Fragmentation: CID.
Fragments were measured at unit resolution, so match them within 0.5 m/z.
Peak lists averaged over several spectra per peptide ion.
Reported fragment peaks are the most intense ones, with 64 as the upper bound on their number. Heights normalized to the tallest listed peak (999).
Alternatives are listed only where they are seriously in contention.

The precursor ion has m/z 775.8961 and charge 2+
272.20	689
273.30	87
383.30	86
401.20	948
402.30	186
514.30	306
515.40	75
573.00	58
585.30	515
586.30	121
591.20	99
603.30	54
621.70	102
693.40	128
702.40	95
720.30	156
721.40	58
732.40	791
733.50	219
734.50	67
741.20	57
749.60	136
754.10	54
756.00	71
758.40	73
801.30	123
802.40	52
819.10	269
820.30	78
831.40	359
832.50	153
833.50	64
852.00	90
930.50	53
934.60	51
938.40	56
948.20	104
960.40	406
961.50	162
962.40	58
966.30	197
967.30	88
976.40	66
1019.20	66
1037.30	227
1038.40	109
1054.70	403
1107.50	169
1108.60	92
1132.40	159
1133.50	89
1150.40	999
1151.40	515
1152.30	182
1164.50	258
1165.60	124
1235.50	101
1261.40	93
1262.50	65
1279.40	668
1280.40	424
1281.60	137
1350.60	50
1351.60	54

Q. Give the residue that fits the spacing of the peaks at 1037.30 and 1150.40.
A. It works out to 113.10, which fits leucine or isoleucine (L/I) (residue mass 113.08).

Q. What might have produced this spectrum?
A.
* VTDAGFEVFALEPR, 99%

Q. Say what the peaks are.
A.
y2 272.20
y3 401.20
y3 M+1 402.30
y4 514.30
y4 M+1 515.40
b6-H2O 573.00
y5 585.30
y5 M+1 586.30
b6 591.20
b7 720.30
b7 M+1 721.40
y6 732.40
y6 M+1 733.50
b8-H2O 801.30
b8-H2O M+1 802.40
b8 819.10
y7 831.40
y7 M+1 832.50
a9 938.40
y8 960.40
y8 M+1 961.50
b9 966.30
b9 M+1 967.30
b10 1037.30
b10 M+1 1038.40
y9 1107.50
y9 M+1 1108.60
b11-H2O 1132.40
b11-H2O M+1 1133.50
b11 1150.40
b11 M+1 1151.40
y10 1164.50
y10 M+1 1165.60
y11 1235.50
b12-H2O 1261.40
b12-H2O M+1 1262.50
b12 1279.40
b12 M+1 1280.40
y12 1350.60

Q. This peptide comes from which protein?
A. tRNA (adenine(37)-N6)-methyltransferase (trmO, P28634), residues 222 to 235.

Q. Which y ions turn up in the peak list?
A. y2, y3, y4, y5, y6, y7, y8, y9, y10, y11 and y12.

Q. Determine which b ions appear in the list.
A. b6, b7, b8, b9, b10, b11 and b12.

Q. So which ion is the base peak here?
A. The ion observed at m/z 1150.40 is b11. It represents the first 11 residues (VTDAGFEVFAL), charge 1+.